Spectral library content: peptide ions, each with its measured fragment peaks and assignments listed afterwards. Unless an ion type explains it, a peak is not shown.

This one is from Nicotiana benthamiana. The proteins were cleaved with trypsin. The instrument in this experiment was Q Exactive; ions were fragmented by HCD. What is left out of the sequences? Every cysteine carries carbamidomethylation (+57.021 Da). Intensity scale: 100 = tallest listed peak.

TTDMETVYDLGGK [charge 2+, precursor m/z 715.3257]
175.107   55 [a2];
185.092   36 [b2-H2O];
201.123   17 [int(TV)];
203.102   37 [b2];
228.133   14 [int(LGG)];
261.155   46 [y3];
300.117   41 [b3-H2O];
318.129   83 [b3];
374.240   52 [y4];
489.268   50 [y5];
652.325   81 [y6];
751.399   51 [y7];
852.448   100 [y8];
963.479   24 [y9-H2O];
981.488   78 [y9];
1112.528   49 [y10];
1227.554   83 [y11]
Estimated probability: 90%

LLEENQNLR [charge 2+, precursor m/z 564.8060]
175.119   17 [y1];
199.180   59 [a2];
215.138   11 [int(LE-CO)];
227.175   18 [b2];
243.133   8 [int(LE)];
288.202   9 [y2];
402.245   5 [y3];
530.306   7 [y4];
644.346   24 [y5];
773.389   33 [y6];
884.421   11 [y7-H2O];
902.431   100 [y7];
1015.512   16 [y8]
Estimated probability: 99%

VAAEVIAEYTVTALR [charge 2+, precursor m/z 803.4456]
171.112   29 [b2];
173.128   13 [int(TV-CO)];
175.118   16 [y1];
201.087   18 [int(AE)];
201.123   14 [int(TV)];
229.118   13 [int(EV)];
242.149   21 [b3];
272.123   19 [int(AAE)];
300.155   24 [int(AEV)];
343.198   15 [a4];
371.191   56 [b4];
470.260   22 [b5];
660.403   13 [y6];
823.466   28 [y7];
952.507   44 [y8];
1006.526   13 [y9-NH3];
1023.545   100 [y9];
1136.627   97 [y10];
1364.741   15 [y12]
Estimated probability: 99%